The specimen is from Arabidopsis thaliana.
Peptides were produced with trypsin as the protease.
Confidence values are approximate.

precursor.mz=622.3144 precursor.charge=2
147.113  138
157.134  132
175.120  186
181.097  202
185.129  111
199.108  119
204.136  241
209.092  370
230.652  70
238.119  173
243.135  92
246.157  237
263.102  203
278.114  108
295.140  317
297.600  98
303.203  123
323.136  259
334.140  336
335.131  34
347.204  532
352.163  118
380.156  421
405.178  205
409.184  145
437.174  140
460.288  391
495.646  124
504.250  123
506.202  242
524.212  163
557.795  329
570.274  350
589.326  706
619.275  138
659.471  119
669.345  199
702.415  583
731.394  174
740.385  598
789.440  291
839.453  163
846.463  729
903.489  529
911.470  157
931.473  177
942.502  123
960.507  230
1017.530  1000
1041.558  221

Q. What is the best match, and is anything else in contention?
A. DFAAVAVGSNHR
P(correct): 0.99

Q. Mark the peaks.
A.
175.120: y1
570.274: y5
669.345: y6
740.385: y7
839.453: y8
263.102: b2
334.140: b3
405.178: b4
504.250: b5

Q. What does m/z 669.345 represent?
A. What appears at m/z 669.345 is y6, namely the last 6 residues (VGSNHR), charge 1+.